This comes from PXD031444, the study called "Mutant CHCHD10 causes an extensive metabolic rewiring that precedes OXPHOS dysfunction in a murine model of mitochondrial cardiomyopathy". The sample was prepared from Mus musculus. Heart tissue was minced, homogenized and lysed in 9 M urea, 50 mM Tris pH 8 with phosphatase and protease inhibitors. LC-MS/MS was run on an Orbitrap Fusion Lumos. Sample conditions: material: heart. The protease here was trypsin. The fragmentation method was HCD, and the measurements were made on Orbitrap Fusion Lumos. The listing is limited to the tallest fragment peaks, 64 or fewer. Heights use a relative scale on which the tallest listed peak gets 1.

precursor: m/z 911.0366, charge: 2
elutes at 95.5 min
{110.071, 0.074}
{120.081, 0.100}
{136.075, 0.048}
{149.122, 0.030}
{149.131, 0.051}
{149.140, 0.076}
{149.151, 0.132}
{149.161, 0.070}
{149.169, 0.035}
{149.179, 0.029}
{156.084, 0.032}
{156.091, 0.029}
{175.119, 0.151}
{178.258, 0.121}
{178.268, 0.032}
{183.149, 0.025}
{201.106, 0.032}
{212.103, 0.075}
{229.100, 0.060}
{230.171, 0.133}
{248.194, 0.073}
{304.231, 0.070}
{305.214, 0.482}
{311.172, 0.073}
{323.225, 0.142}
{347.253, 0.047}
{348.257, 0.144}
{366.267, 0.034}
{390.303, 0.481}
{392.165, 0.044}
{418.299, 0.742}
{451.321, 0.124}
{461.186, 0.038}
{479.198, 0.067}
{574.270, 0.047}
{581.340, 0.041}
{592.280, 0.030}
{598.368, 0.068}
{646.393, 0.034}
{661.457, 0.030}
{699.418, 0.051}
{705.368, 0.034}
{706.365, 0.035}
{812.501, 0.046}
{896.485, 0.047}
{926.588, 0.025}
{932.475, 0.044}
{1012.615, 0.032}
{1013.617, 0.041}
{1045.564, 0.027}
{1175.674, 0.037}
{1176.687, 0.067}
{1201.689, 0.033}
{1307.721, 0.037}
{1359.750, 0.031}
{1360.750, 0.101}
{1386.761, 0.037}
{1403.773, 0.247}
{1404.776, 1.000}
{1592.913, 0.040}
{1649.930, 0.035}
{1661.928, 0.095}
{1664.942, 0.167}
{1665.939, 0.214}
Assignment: (tmtpro)-IPMYSIITPNVLR - 99%
Mods: a TMTpro tag on the N-terminus; Elemental formula: C78[13C]7H142N18[15N]2O21S; Calculated monoisotopic mass: 1820.0555 Da; Error: +1.7 ppm; Bonds covered: 8 of 12; Species: Mus musculus; Measured neutral mass: 1820.059 Da; Peptide ends: one end was not made by the enzyme
Peak annotations: 136.08 Imm-Y | 175.12 y1 | 305.21 tag ion | 311.17 internal-PNV | 390.30 a1 | 392.17 internal-PMY | 418.30 b1 | 479.20 internal-PMYS | 581.34 y5-17 | 592.28 internal-PMYSI | 598.37 y5 | 646.39 b3 | 699.42 y6 | 705.37 internal-PMYSII | 812.50 y7 | 896.49 b5 | 1012.62 y9 | 1013.62 y9 isotope | 1175.67 y10 | 1403.77 y12